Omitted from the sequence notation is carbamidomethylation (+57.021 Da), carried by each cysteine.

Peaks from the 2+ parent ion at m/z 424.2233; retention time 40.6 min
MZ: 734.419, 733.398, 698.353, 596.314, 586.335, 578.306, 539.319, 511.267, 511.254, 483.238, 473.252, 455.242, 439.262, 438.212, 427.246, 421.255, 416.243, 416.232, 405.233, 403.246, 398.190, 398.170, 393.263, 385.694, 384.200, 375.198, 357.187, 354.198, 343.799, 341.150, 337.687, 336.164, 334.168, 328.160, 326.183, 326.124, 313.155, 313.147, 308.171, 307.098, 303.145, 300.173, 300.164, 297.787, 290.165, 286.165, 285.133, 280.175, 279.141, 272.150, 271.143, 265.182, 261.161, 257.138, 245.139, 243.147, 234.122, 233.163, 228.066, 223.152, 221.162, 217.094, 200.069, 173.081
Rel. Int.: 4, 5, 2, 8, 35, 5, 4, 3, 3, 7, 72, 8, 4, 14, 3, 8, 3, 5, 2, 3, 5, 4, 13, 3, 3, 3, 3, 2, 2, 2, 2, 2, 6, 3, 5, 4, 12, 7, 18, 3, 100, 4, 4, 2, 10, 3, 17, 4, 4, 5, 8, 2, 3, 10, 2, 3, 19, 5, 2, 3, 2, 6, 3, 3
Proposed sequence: NFIGIHF
Confidence: 90%
Mods: none
Precursor mass error: -8.0 ppm
Share of listed intensity explained: 58%
Cleavages seen: 5 of 6
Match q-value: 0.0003
Observed mass: 846.432 Da
Assignments: y2 303.145, y3 416.232, y4 473.252, y5 586.335, y6 733.398, b3 375.198, y2-H2O 285.133, y4-H2O 455.242, b3-H2O 357.187, a2 234.122, FI-CO internal 233.163, FI internal 261.161, GIH internal 308.171, IGIH internal 421.255

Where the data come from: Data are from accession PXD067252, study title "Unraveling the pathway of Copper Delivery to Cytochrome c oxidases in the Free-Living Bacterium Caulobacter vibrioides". Sampled organism(s): Caulobacter vibrioides NA1000. Conditions of this sample: strain: NA1000; material: whole cells. For digestion, trypsin was used. Which instrument? timsTOF Pro.